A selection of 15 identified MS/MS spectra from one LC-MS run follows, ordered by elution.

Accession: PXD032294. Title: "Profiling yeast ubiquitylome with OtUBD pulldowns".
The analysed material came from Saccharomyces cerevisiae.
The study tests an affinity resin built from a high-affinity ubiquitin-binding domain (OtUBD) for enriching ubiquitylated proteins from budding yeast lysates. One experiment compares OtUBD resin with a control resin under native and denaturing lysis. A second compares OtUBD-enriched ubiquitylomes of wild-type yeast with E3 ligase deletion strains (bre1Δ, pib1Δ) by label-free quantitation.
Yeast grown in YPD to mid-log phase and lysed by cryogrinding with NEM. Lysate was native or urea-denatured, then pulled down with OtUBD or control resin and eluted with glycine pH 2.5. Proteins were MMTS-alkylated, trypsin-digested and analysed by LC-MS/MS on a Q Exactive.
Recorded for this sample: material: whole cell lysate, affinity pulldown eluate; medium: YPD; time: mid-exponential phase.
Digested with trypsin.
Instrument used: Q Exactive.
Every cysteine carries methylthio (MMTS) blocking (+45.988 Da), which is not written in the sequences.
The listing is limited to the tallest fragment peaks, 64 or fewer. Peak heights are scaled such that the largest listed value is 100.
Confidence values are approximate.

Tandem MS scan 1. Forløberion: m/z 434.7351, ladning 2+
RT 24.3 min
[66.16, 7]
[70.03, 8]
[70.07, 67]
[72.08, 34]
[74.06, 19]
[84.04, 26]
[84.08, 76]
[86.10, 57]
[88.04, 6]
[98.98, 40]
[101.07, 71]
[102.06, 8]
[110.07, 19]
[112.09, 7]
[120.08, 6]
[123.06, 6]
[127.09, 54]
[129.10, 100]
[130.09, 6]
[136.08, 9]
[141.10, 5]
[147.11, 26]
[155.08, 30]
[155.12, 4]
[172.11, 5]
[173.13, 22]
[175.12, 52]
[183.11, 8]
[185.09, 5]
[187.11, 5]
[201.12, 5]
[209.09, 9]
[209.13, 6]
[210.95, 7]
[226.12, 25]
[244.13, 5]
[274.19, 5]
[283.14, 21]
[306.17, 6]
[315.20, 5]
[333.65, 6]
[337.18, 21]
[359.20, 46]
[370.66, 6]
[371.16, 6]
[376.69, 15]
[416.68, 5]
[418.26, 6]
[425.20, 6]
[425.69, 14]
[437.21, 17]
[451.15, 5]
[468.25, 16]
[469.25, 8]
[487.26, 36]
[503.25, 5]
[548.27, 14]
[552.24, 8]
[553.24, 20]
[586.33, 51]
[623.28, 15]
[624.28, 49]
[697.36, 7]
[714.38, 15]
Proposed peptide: GPQVQPSR [99%]
Modifications: none
Calculated mass: 867.4563 Da
Cleavages seen: 5 of 7
From protein: Probable dolichyl-phosphate-mannose--protein mannosyltransferase 7 (PMT7, Q06644)
Residues: 284-291
What each peak is: 175.12 is y1+, 359.20 is y3+, 487.26 is y4+, 586.33 is y5+, 714.38 is y6+, 155.08 is b2+, 283.14 is b3+, 469.25 is y4-H2O+, 697.36 is y6-NH3+, 127.09 is a2+, 70.07 is immonium P, 72.08 is immonium V, 84.04 is immonium Q-NH3, 101.07 is immonium Q, 112.09 is immonium R-NH3

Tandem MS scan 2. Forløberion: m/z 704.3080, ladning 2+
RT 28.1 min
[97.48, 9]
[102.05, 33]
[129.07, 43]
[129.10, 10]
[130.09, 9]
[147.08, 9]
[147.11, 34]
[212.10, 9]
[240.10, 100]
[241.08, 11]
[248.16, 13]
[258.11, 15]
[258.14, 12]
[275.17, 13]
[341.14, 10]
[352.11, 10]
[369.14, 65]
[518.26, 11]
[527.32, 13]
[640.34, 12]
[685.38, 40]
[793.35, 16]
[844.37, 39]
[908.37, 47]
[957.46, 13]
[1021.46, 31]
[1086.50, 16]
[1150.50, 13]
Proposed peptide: EQELDM[Oxidation]QNEQK [99%]
Modifications: oxidation on M6
Calculated mass: 1406.5984 Da
Cleavages seen: 7 of 10
From protein: U3 small nucleolar RNA-associated protein 6 (UTP6, Q02354)
Residues: 210-220
What each peak is: 147.11 is y1+, 275.17 is y2+, 518.26 is y4+, 793.35 is y6+, 908.37 is y7+, 1021.46 is y8+, 1150.50 is y9+, 258.11 is b2+, 129.10 is y1-H2O+, 130.09 is y1-NH3+, 258.14 is y2-NH3+, 844.37 is y7-CH4SO+, 957.46 is y8-CH4SO+, 1086.50 is y9-CH4SO+, 240.10 is b2-H2O+, 241.08 is b2-NH3+, 369.14 is b3-H2O+, 102.05 is a1+

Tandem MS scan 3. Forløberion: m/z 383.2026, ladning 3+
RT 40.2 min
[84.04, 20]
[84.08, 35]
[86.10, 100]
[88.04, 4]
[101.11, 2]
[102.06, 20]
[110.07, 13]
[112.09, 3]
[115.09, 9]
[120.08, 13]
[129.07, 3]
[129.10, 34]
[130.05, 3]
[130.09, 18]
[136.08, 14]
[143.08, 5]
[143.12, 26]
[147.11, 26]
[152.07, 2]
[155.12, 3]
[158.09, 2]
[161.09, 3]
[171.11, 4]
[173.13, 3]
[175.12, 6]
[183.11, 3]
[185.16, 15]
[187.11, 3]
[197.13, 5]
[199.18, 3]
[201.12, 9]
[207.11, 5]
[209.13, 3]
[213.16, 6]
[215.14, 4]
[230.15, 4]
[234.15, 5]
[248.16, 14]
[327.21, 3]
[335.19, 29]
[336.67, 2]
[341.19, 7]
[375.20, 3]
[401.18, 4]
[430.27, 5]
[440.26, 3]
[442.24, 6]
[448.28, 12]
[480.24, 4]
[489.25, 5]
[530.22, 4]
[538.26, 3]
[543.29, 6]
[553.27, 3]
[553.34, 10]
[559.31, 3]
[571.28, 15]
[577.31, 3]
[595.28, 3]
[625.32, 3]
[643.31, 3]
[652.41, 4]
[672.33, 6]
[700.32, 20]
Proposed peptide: GLRDEELSTK [99%]
Modifications: none
Calculated mass: 1146.5881 Da
Cleavages seen: 8 of 9
From protein: MYG1 protein YER156C (YER156C, P40093)
Residues: 296-305
What each peak is: 147.11 is y1+, 248.16 is y2+, 335.19 is y3+, 448.28 is y4+, 577.31 is y5+, 489.25 is y8++, 171.11 is b2+, 327.21 is b3+, 442.24 is b4+, 571.28 is b5+, 700.32 is b6+, 129.10 is y1-H2O+, 130.09 is y1-NH3+, 230.15 is y2-H2O+, 559.31 is y5-H2O+, 480.24 is y8-H2O++, 553.27 is b5-H2O+, 143.12 is a2+, 543.29 is a5+, 672.33 is a6+, 173.13 is LS-CO internal, 183.11 is LS-H2O internal, 201.12 is LS internal, 401.18 is RDE internal, 530.22 is RDEE internal, 84.04 is immonium E-H2O, 84.08 is immonium K-NH3, 86.10 is immonium L/I, 88.04 is immonium D, 101.11 is immonium K, 102.06 is immonium E, 112.09 is immonium R-NH3

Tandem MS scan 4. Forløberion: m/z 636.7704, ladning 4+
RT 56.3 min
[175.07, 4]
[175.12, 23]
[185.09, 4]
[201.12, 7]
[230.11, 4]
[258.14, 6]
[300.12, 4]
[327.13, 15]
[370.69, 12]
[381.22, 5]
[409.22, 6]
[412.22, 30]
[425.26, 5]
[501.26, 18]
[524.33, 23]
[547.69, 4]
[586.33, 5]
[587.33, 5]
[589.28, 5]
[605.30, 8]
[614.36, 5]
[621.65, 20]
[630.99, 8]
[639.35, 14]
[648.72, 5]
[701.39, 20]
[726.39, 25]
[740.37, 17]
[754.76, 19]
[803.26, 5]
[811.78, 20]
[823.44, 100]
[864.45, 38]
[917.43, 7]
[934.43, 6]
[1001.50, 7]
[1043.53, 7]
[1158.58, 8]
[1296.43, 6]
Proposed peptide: DADSHSDNDHDSPDNVPSDVHLR [90%]
Modifications: none
Calculated mass: 2543.0545 Da
Cleavages seen: 10 of 22
From protein: PAB1-binding protein 2 (PBP2, P38151)
Residues: 48-70
What each peak is: 175.12 is y1+, 425.26 is y3+, 524.33 is y4+, 639.35 is y5+, 726.39 is y6+, 823.44 is y7+, 412.22 is y7++, 547.69 is b10++, 1296.43 is b12+, 648.72 is b12++, 754.76 is b14++, 811.78 is b15++, 803.26 is b15-NH3++, 185.09 is SP internal, 300.12 is DSP internal, 327.13 is PDN internal

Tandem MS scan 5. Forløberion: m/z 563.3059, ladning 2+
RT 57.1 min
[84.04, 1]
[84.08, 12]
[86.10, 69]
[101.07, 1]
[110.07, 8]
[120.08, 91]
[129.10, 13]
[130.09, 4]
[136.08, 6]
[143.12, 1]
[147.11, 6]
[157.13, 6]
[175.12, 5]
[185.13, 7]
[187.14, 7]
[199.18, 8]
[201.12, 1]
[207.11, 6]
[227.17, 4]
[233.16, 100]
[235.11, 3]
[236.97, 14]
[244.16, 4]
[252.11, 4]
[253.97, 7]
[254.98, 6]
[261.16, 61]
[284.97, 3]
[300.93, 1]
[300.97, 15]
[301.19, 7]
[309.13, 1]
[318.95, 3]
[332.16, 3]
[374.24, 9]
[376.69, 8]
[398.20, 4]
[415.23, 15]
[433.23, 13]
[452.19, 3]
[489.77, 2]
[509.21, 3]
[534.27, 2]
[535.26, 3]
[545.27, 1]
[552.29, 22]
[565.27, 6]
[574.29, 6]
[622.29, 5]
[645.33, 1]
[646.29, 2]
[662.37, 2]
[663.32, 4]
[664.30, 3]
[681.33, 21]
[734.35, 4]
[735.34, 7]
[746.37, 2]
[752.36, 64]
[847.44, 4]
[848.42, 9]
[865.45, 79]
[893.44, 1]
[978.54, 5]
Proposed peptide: FLLAEHNGPK [99%]
Modifications: none
Calculated mass: 1124.5978 Da
Cleavages seen: 9 of 9
From protein: Arrestin-related trafficking adapter 6 (ALY1, P36117)
Residues: 415-424
What each peak is: 147.11 is y1+, 244.16 is y2+, 301.19 is y3+, 415.23 is y4+, 552.29 is y5+, 681.33 is y6+, 752.36 is y7+, 376.69 is y7++, 865.45 is y8+, 433.23 is y8++, 978.54 is y9+, 489.77 is y9++, 261.16 is b2+, 374.24 is b3+, 129.10 is y1-H2O+, 130.09 is y1-NH3+, 398.20 is y4-NH3+, 535.26 is y5-NH3+, 663.32 is y6-H2O+, 664.30 is y6-NH3+, 332.16 is y6-H2O++, 734.35 is y7-H2O+, 735.34 is y7-NH3+, 847.44 is y8-H2O+, 848.42 is y8-NH3+, 233.16 is a2+, 157.13 is LA-CO internal, 185.13 is LA internal, 199.18 is LL-CO internal, 227.17 is LL internal, 252.11 is HN internal, 309.13 is HNG internal, 452.19 is AEHN internal, 84.04 is immonium E-H2O, 84.08 is immonium K-NH3, 86.10 is immonium L/I, 110.07 is immonium H, 120.08 is immonium F

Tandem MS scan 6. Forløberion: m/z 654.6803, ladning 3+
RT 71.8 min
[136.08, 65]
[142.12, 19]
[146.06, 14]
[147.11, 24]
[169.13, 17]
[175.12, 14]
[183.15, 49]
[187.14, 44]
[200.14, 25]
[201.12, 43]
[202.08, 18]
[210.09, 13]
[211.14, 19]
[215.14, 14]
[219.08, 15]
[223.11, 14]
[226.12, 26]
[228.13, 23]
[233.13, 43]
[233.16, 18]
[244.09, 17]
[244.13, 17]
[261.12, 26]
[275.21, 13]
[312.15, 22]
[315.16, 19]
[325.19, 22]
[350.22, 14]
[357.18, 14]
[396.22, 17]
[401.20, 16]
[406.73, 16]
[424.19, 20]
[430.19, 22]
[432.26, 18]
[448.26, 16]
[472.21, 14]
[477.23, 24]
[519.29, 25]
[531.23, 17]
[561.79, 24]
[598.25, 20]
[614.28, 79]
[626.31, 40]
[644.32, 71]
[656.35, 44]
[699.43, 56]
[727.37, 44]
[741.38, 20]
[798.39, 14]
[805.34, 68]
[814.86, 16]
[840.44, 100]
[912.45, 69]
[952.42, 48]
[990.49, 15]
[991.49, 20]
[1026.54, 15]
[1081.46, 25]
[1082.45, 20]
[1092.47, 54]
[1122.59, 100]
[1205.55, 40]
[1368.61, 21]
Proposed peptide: LTDAKDPVPLNAIHDTNK [99%]
Modifications: none
Calculated mass: 1961.0218 Da
Cleavages seen: 11 of 17
From protein: Serine/threonine-protein kinase KIN4 (KIN4, Q01919)
Residues: 536-553
What each peak is: 147.11 is y1+, 477.23 is y4+, 614.28 is y5+, 727.37 is y6+, 798.39 is y7+, 912.45 is y8+, 1122.59 is y10+, 561.79 is y10++, 215.14 is b2+, 401.20 is b4+, 644.32 is b6+, 741.38 is b7+, 840.44 is b8+, 244.13 is y2-NH3+, 312.15 is b3-H2O+, 626.31 is b6-H2O+, 187.14 is a2+, 315.16 is DAK internal, 325.19 is PLN internal, 396.22 is PLNA internal, 430.19 is DAKD internal

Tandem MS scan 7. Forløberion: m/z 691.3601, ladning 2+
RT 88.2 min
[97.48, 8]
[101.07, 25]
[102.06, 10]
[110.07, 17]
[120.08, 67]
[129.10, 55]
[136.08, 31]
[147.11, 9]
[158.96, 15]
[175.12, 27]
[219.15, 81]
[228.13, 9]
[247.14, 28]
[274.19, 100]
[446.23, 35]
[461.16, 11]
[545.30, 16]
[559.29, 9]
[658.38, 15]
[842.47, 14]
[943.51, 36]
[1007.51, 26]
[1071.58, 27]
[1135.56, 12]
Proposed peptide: FVQTTM[Oxidation]LVGDVR [99%]
Modifications: oxidation on M6
Calculated mass: 1380.7071 Da
Cleavages seen: 7 of 11
From protein: Ribose-phosphate pyrophosphokinase 5 (PRS5, Q12265)
Residues: 378-389
What each peak is: 175.12 is y1+, 274.19 is y2+, 446.23 is y4+, 545.30 is y5+, 658.38 is y6+, 1007.51 is y9+, 1135.56 is y10+, 247.14 is b2+, 842.47 is y8-CH4SO+, 1071.58 is y10-CH4SO+, 559.29 is b5-H2O+, 219.15 is a2+, 228.13 is VQ internal, 101.07 is immonium Q, 120.08 is immonium F

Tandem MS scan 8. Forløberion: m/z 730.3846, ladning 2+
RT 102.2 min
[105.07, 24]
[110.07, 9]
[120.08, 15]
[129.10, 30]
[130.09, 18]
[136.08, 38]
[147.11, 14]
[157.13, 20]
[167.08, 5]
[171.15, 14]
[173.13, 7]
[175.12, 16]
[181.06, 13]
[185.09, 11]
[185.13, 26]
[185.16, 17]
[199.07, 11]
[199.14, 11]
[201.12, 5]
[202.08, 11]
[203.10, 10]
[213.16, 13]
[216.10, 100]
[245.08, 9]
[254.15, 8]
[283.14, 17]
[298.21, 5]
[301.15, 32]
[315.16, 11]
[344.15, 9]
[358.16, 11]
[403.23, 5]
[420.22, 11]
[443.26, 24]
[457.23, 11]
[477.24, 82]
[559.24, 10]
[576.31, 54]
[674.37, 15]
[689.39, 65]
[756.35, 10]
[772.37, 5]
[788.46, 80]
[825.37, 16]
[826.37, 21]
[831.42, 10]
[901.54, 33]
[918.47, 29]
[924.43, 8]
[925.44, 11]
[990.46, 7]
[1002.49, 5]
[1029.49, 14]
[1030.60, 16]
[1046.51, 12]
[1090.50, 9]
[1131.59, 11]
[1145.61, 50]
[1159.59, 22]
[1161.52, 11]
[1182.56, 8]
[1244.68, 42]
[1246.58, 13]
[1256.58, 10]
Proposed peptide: NSVLQSGWEAQIK [85%]; anything else [15%]
Modifications: none
Calculated mass: 1458.7467 Da
Cleavages seen: 6 of 12
From protein: AMP deaminase (AMD1, P15274)
Residues: 743-755
What each peak is: 147.11 is y1+, 831.42 is y7+, 918.47 is y8+, 1046.51 is y9+, 1159.59 is y10+, 202.08 is b2+, 301.15 is b3+, 129.10 is y1-H2O+, 130.09 is y1-NH3+, 1029.49 is y9-NH3+, 283.14 is b3-H2O+, 1182.56 is b11-H2O+

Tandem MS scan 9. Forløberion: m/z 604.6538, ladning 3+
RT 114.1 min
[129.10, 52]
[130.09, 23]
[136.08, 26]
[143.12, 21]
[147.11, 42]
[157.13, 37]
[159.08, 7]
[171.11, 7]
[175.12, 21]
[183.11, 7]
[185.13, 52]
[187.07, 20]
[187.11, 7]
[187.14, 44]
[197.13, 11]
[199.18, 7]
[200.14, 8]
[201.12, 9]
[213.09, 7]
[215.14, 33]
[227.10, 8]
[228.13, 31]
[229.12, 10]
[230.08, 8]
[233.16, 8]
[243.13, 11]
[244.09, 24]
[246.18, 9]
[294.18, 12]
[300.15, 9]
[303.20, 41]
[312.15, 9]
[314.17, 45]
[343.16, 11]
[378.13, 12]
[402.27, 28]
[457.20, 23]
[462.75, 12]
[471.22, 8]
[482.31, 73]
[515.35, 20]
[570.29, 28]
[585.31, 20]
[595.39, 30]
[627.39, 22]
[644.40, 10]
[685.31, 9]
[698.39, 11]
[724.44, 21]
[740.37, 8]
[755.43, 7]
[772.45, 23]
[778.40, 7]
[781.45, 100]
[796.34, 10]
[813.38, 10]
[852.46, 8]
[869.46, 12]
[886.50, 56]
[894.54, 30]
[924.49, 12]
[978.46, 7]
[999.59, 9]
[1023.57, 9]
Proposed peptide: VQDNLDQLNQELVGVK [99%]
Modifications: none
Calculated mass: 1810.9425 Da
Cleavages seen: 14 of 15
From protein: Protein transport protein SEC22 (SEC22, P22214)
Residues: 129-144
What each peak is: 147.11 is y1+, 246.18 is y2+, 303.20 is y3+, 402.27 is y4+, 515.35 is y5+, 644.40 is y6+, 772.45 is y7+, 886.50 is y8+, 228.13 is b2+, 343.16 is b3+, 457.20 is b4+, 570.29 is b5+, 685.31 is b6+, 813.38 is b7+, 129.10 is y1-H2O+, 130.09 is y1-NH3+, 755.43 is y7-NH3+, 796.34 is b7-NH3+, 200.14 is a2+, 471.22 is QDNL internal

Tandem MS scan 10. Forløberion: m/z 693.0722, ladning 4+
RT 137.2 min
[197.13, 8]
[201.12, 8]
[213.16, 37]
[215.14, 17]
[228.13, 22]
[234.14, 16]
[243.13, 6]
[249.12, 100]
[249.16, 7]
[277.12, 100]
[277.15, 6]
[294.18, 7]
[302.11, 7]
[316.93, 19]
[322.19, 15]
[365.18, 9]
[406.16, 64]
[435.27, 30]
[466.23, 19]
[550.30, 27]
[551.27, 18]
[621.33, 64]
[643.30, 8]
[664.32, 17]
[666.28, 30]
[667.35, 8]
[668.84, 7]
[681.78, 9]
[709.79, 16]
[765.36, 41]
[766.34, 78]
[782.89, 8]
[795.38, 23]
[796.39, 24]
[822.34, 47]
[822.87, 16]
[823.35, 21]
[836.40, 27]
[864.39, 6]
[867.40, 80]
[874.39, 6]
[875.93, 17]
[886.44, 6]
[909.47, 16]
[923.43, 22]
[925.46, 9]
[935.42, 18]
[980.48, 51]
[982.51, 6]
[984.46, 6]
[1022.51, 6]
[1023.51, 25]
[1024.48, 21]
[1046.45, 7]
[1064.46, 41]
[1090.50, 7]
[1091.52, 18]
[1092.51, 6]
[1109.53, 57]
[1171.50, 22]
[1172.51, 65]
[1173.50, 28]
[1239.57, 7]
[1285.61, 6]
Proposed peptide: IGYFTQHHVDSMDLTTSAVDWMSK [90%]
Modifications: none
Calculated mass: 2768.2574 Da
Cleavages seen: 11 of 23
From protein: Protein GCN20 (GCN20, P43535)
Residues: 597-620
What each peak is: 234.14 is y2+, 365.18 is y3+, 551.27 is y4+, 765.36 is y6+, 836.40 is y7+, 923.43 is y8+, 1024.48 is y9+, 984.46 is b8+, 1285.61 is b11+, 643.30 is b11++, 766.34 is b13++, 822.87 is b14++, 864.39 is b15-H2O++

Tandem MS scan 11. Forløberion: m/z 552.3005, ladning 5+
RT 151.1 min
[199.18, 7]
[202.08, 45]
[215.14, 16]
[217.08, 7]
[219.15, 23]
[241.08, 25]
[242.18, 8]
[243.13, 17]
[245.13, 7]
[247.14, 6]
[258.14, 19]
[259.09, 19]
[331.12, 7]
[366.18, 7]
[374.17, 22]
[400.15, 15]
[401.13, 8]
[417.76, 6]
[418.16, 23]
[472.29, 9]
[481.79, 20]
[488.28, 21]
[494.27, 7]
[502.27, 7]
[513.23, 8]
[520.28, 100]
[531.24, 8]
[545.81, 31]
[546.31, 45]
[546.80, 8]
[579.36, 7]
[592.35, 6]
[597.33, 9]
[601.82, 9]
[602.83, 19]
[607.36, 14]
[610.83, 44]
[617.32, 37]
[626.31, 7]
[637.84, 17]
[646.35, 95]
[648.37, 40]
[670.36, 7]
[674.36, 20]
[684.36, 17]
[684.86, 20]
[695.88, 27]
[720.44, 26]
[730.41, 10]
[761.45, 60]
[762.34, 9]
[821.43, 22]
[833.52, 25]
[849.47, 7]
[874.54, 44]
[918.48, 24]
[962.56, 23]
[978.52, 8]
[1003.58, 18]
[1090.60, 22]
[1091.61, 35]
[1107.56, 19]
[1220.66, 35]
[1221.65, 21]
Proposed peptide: IKDHLLLEEEFVSNSEILKPFEK [99%]
Modifications: none
Calculated mass: 2756.4636 Da
Cleavages seen: 17 of 22
From protein: 26S proteasome regulatory subunit 4 homolog (RPT2, P40327)
Residues: 65-87
What each peak is: 520.28 is y4+, 648.37 is y5+, 761.45 is y6+, 874.54 is y7+, 1003.58 is y8+, 1090.60 is y9+, 545.81 is y9++, 602.83 is y10++, 646.35 is y11++, 695.88 is y12++, 242.18 is b2+, 494.27 is b4+, 607.36 is b5+, 720.44 is b6+, 833.52 is b7+, 962.56 is b8+, 481.79 is b8++, 1091.61 is b9+, 546.31 is b9++, 1220.66 is b10+, 610.83 is b10++, 684.36 is b11++, 258.14 is y2-H2O+, 502.27 is y4-H2O+, 637.84 is y11-NH3++, 601.82 is b10-H2O++, 202.08 is SN internal, 215.14 is LE-CO internal, 217.08 is SE internal, 219.15 is FV-CO internal, 241.08 is EE-H2O internal, 243.13 is LE internal, 245.13 is PF internal, 247.14 is FV internal, 259.09 is EE internal, 331.12 is NSE internal, 366.18 is DHL internal, 374.17 is PFE internal, 418.16 is SNSE internal, 684.86 is b11++ 13C

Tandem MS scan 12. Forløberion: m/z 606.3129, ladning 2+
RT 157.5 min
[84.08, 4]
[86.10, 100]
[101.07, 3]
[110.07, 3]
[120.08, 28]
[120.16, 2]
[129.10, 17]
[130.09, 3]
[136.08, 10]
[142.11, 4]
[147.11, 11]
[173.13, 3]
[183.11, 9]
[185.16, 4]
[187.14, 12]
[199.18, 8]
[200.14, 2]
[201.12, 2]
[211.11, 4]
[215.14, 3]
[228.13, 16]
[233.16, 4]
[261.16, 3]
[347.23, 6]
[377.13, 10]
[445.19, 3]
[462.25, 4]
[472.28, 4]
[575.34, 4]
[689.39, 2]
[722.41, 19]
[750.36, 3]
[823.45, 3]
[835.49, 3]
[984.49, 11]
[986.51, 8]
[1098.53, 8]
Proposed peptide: INCIFLDSLK [99%]
Modifications: only the fixed ones
Calculated mass: 1210.6090 Da
Cleavages seen: 8 of 9
From protein: Bud site selection protein 3 (BUD3, P25558)
Residues: 322-331
What each peak is: 147.11 is y1+, 347.23 is y3+, 462.25 is y4+, 575.34 is y5+, 722.41 is y6+, 835.49 is y7+, 984.49 is y8+, 1098.53 is y9+, 228.13 is b2+, 377.13 is b3+, 750.36 is b6+, 129.10 is y1-H2O+, 130.09 is y1-NH3+, 211.11 is b2-NH3+, 200.14 is a2+, 173.13 is SL-CO internal, 183.11 is SL-H2O internal, 201.12 is SL internal, 233.16 is IF-CO internal, 261.16 is IF internal, 84.08 is immonium K-NH3, 86.10 is immonium L/I, 120.08 is immonium F

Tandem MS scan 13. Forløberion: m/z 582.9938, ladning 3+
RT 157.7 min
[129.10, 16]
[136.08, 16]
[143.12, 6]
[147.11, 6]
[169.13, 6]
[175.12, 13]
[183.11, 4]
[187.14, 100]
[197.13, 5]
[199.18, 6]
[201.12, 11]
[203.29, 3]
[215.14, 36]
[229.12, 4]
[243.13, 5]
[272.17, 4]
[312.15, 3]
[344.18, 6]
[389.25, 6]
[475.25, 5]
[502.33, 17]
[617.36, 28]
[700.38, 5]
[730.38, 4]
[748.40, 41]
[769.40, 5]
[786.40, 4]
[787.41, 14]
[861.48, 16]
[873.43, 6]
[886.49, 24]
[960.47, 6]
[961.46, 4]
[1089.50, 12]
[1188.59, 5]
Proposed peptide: KLITDESVLMDLLTR [99%]
Modifications: none
Calculated mass: 1745.9597 Da
Cleavages seen: 8 of 14
From protein: E3 ubiquitin-protein ligase TOM1 (TOM1, Q03280)
Residues: 2608-2622
What each peak is: 175.12 is y1+, 389.25 is y3+, 502.33 is y4+, 617.36 is y5+, 748.40 is y6+, 861.48 is y7+, 700.38 is b6+, 787.41 is b7+, 886.49 is b8+, 730.38 is y6-H2O+, 169.13 is b3-H2O++, 769.40 is b7-H2O+

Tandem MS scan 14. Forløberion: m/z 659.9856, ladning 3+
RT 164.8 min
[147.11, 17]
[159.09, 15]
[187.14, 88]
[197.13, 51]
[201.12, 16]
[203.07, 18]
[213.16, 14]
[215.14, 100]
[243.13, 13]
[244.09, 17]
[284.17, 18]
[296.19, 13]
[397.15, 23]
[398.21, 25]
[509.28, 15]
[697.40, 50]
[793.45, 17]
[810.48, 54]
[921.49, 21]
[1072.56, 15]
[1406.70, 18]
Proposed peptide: ELSDQAFDCIISLVNHK [90%]
Modifications: only the fixed ones
Calculated mass: 1976.9336 Da
Cleavages seen: 7 of 16
From protein: AP-2 complex subunit beta (APL1, P27351)
Residues: 124-140
What each peak is: 147.11 is y1+, 284.17 is y2+, 398.21 is y3+, 697.40 is y6+, 810.48 is y7+, 1072.56 is y9+, 243.13 is b2+, 793.45 is y7-NH3+, 215.14 is a2+, 201.12 is LS internal, 203.07 is SD internal, 213.16 is LV internal, 244.09 is DQ internal

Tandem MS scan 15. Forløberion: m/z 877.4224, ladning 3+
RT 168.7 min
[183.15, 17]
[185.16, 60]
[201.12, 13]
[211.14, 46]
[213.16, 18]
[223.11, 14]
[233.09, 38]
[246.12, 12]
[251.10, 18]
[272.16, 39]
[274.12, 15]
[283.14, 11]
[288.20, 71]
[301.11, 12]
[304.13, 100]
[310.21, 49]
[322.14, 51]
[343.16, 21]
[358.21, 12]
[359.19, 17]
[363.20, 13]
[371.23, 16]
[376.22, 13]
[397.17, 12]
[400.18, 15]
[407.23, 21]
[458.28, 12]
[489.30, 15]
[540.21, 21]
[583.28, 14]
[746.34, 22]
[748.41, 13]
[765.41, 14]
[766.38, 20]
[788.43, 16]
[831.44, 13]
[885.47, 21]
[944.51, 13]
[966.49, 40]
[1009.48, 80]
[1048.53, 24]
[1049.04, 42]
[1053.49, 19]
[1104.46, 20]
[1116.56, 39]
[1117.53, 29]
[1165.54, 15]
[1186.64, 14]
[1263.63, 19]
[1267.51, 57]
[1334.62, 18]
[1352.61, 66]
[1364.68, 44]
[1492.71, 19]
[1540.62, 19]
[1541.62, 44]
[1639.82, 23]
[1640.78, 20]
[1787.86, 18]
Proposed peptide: YFNDLLGDNLIDDIDEFELQTK [90%]
Modifications: none
Calculated mass: 2629.2435 Da
Cleavages seen: 8 of 21
From protein: Protein IVY1 (IVY1, Q04934)
Residues: 177-198
What each peak is: 376.22 is y3+, 489.30 is y4+, 765.41 is y6+, 1009.48 is y8+, 1352.61 is y11+, 540.21 is b4+, 766.38 is b6+, 1165.54 is b10+, 358.21 is y3-H2O+, 359.19 is y3-NH3+, 1334.62 is y11-H2O+, 283.14 is a2+